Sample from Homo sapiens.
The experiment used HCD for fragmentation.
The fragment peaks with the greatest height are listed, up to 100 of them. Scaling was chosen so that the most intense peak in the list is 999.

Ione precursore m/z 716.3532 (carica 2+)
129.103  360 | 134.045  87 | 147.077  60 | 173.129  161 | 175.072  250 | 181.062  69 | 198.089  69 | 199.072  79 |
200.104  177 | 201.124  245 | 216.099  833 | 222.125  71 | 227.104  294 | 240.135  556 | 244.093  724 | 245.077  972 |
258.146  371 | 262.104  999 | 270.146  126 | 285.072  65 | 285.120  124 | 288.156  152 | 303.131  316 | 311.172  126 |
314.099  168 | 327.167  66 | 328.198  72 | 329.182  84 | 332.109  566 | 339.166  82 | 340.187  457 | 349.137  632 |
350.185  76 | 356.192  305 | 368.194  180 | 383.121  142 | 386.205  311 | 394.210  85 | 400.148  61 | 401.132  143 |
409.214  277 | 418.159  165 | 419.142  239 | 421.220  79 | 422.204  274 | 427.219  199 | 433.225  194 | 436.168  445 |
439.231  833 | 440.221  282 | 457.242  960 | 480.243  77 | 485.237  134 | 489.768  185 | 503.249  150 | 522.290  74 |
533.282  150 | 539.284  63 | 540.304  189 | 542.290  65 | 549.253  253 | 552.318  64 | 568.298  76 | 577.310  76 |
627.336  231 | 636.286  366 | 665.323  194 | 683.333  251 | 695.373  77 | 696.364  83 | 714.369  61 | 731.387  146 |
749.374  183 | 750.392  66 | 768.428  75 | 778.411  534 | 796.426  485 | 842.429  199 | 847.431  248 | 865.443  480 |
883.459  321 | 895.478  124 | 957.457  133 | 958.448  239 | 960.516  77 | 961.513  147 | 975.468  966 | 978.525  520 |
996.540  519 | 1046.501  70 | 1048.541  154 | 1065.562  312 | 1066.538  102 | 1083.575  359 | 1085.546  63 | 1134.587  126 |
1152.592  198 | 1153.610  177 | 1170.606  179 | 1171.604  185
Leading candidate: EKQAPELSLSSQD 99%
Modified residues: none
Molecular formula: C59H98N16O25
Monoisotopic mass: 1430.6889 Da
Species: Homo sapiens
Order not fixed by the main ion series: E1-K2, P5-E6
Fragment annotation:
y1: 134.05
y2: 262.10
y3: 349.14
y4: 436.17
y5: 549.25
y6: 636.29
y7: 749.37
y9: 975.47
y10: 1046.50
b2: 258.15
b3: 386.21
b4: 457.24
b6: 683.33
b7: 796.43
b8: 883.46
b9: 996.54
b10: 1083.58
b10²⁺: 542.29
b11: 1170.61
y2-H2O: 244.09
y2-NH3: 245.08
y3-NH3: 332.11
y4-H2O: 418.16
y4-NH3: 419.14
y9-H2O: 957.46
y9-NH3: 958.45
b2-H2O: 240.14
b3-H2O: 368.19
b4-H2O: 439.23
b6-H2O: 665.32
b7-H2O: 778.41
b8-H2O: 865.44
b8-H2O²⁺: 433.23
b9-H2O: 978.53
b9-H2O²⁺: 489.77
b10-H2O: 1065.56
b10-NH3: 1066.54
b10-H2O²⁺: 533.28
b11-H2O: 1152.59
a7: 768.43
internal SS-CO: 147.08
internal LS-CO: 173.13
internal SS: 175.07
internal SQ-H2O: 198.09
internal QA: 200.10
internal LS: 201.12
internal SQ: 216.10
internal PE: 227.10
internal SLS-H2O: 270.15
internal SSQ-H2O: 285.12
internal SLS: 288.16
internal SSQ: 303.13
internal KQA: 328.20
internal PEL: 340.19
internal PELS: 427.22
internal PELSL: 540.30
internal PELSLS: 627.34
b11 isotope: 1171.60